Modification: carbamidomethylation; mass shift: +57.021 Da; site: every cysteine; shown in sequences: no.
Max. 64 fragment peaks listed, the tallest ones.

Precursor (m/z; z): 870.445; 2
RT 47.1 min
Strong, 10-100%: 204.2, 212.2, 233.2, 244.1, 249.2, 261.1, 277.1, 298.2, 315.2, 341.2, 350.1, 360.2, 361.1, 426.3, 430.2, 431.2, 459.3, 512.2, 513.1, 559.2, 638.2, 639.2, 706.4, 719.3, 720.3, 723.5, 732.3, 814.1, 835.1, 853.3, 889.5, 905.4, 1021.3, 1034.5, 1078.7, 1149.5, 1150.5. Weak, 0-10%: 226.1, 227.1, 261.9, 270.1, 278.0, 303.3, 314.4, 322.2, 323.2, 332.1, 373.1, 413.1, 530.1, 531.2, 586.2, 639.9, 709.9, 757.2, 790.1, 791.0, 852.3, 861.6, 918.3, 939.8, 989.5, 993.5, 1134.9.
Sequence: LYWKDEWPYVVGGK (99%)
PTMs: none
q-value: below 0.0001
Species: Bacillus subtilis
Peak annotations:
204.2	y2
261.1	y3
360.2	y4
459.3	y5
719.3	y7
905.4	y8
1034.5	y9
1149.5	y10
732.3	y12^2+
814.1	y13^2+
277.1	b2
706.4	b5
835.1	b6
1021.3	b7
244.1	y3-NH3
249.2	a2
993.5	a7
861.6	p-H2O^2+
361.1	y4 M+1
720.3	y7 M+1
1150.5	y10 M+1

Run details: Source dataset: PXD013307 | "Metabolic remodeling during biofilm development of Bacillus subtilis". Species: Bacillus subtilis subsp. subtilis NCIB 3610 = ATCC 6051 = DSM 10. The sample: strain: NCIB 3610; material: pellicle biofilm cells; time: 28 h. The proteins underwent trypsin digestion. Fragmented using HCD. Fragment tolerance: 0.5 m/z.